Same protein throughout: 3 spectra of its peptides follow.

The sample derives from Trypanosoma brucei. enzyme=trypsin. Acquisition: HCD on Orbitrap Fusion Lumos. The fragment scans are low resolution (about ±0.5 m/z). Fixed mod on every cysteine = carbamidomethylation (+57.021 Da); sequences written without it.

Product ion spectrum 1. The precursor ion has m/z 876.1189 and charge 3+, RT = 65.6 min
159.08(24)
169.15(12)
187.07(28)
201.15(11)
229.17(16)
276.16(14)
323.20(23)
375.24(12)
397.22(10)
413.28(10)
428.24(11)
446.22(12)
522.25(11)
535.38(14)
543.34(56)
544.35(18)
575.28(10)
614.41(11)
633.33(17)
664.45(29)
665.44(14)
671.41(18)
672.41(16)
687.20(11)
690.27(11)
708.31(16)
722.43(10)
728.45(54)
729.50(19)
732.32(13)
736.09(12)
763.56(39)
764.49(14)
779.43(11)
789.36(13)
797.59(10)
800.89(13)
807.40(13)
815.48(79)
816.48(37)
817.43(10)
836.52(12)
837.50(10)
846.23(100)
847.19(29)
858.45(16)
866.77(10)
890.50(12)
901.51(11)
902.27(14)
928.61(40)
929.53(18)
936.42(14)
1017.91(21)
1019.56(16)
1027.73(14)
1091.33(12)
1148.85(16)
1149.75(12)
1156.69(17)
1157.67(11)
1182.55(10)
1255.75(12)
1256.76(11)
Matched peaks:
y2 +EK: 276.16
y3 +V: 375.24
y5 +PA: 543.34
y6 +A: 614.41
y7 +G: 671.41
y8 +G: 728.45
y9 +S: 815.48
y10 +L: 928.61
y11 +V: 1027.73
y12 +E: 1156.69
y13 +V: 1255.75
y16(2+) +PKI: 797.59
y17(2+) +P: 846.23
y20(2+) +DVE: 1017.91
y22(2+) +DF: 1148.85
b2 +GE: 187.07
b7: 708.31
b8 +V: 807.40
b9 +E: 936.42
b14(2+): 736.09
b2-H2O: 169.15
b6-H2O: 575.28
b7-H2O: 690.27
b8-H2O: 789.36
a2: 159.08
b5-H2O or y4-H2O: 428.24
b5 or y4: 446.22
y21(2+) or b22(2+): 1091.33
y5 iso1: 544.35
y8 iso1: 729.50
y9 iso1: 816.48
y10 iso1: 929.53
y12 iso1: 1157.67
y13 iso1: 1256.76
Proposed sequence: GEGSDFDVEPPKIVEVLSGGAPAVEK 99%

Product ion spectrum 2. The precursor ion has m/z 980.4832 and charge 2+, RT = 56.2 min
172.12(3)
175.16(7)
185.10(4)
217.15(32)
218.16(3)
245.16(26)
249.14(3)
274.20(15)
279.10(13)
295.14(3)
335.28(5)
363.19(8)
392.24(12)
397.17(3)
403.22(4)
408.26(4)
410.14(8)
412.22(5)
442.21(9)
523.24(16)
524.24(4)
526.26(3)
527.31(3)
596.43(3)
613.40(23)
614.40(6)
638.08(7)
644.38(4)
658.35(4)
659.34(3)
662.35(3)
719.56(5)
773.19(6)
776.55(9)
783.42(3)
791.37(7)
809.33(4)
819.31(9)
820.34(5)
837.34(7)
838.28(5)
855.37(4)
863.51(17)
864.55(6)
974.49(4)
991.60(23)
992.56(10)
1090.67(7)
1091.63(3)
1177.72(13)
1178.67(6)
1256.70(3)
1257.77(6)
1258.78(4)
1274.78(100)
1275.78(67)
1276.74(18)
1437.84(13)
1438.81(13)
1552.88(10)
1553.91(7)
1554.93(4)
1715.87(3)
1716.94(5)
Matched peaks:
y1 +R: 175.16
y2 +V: 274.20
y3 +E: 403.22
y5 +PI: 613.40
y6 +Y: 776.55
y7 +S: 863.51
y8 +Q: 991.60
y9 +V: 1090.67
y10 +S: 1177.72
y11 +P: 1274.78
y11(2+): 638.08
y12 +Y: 1437.84
y12(2+): 719.56
y13 +D: 1552.88
y14 +Y: 1715.87
b2 +ML: 245.16
b3 +Y: 408.26
b4 +D: 523.24
b6 +YP: 783.42
y5-NH3: 596.43
y8-NH3: 974.49
y11-H2O: 1256.70
y11-NH3: 1257.77
a2: 217.15
a5: 658.35
b4 iso1: 524.24
y5 iso1: 614.40
y7 iso1: 864.55
y8 iso1: 992.56
y9 iso1: 1091.63
y10 iso1: 1178.67
y11-NH3 iso1: 1258.78
y11 iso1: 1275.78
y12 iso1: 1438.81
y13 iso1: 1553.91
Proposed sequence: MLYDYPSVQSYPIEVR 99%

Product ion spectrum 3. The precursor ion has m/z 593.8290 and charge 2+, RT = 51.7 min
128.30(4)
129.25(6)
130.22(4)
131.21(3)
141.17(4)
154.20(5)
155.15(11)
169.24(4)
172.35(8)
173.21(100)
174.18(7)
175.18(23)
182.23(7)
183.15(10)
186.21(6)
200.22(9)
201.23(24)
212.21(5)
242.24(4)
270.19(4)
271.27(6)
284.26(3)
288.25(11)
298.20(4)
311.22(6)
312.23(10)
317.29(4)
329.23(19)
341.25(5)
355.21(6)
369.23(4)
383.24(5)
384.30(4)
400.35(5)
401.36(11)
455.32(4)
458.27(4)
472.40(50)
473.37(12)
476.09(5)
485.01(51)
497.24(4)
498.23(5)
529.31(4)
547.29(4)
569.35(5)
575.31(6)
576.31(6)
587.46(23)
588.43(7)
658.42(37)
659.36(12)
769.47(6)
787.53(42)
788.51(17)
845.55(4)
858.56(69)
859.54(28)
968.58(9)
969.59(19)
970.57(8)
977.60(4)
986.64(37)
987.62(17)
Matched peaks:
y1 +R: 175.18
y2 +L: 288.25
y3 +L: 401.36
y4 +A: 472.40
y5 +D: 587.46
y6 +A: 658.42
y7 +E: 787.53
y8 +A: 858.56
y9 +Q: 986.64
b2 +SI: 201.23
b3 +Q: 329.23
b4 +A: 400.35
b5 +E: 529.31
y2-H2O: 270.19
y2-NH3: 271.27
y4-NH3: 455.32
y5-H2O: 569.35
y9-H2O: 968.58
y9-NH3: 969.59
y9-H2O(2+): 485.01
b2-H2O: 183.15
b3-H2O: 311.22
b3-NH3: 312.23
b4-NH3: 383.24
a2: 173.21
y4 iso1: 473.37
y5 iso1: 588.43
y6 iso1: 659.36
y7 iso1: 788.51
y8 iso1: 859.54
y9-NH3 iso1: 970.57
y9 iso1: 987.62
Proposed sequence: SIQAEADALLR 99%

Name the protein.
Ubiquitin-like domain-containing protein (Tb09.160.0370, Q38G04).

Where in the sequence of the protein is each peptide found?
SIQAEADALLR (105-115), GEGSDFDVEPPKIVEVLSGGAPAVEK (150-175), MLYDYPSVQSYPIEVR (357-372).

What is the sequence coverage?
Covered: 53 of 379 residues = 14%.